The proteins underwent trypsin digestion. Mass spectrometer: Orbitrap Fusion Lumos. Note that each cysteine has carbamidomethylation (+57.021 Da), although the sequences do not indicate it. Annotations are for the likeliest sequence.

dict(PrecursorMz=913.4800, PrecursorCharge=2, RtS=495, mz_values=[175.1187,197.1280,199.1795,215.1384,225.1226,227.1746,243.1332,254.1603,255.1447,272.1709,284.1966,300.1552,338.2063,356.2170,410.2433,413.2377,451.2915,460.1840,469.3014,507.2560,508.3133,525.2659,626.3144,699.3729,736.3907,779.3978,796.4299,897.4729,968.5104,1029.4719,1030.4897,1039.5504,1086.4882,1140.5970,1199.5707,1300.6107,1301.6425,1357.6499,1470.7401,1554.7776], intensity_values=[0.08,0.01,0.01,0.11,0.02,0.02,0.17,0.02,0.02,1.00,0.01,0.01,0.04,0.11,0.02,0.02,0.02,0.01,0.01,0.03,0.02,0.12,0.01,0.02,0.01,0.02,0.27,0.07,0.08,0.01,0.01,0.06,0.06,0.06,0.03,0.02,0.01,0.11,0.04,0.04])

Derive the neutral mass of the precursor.
It is 1824.945 Da, since (m/z − 1.00728) × 2 gives that value.

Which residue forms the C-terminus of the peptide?
Arginine, i.e. R.

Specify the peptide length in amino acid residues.
17 residues long.

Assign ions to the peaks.
175.1187: y1 +R; 272.1709: y2 +P; 699.3729: y6; 796.4299: y7 +P; 897.4729: y8 +T; 968.5104: y9 +A; 1039.5504: y10 +A; 1140.5970: y11 +T; 1357.6499: y13 +GC; 1470.7401: y14 +L; 243.1332: b2 +EI; 356.2170: b3 +L; 469.3014: b4 +L; 1554.7776: b15; 254.1603: y2-18; 255.1447: y2-17; 779.3978: y7-17; 225.1226: b2-18; 338.2063: b3-18; 451.2915: b4-18; 508.3133: b5-18; 215.1384: a2; 199.1795: internal-IL-28; 227.1746: internal-IL; 284.1966: internal-LLG; 525.2659: internal-PPSKD

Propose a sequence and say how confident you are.
EILLGCTAATPPSKDPR
P(correct): 99%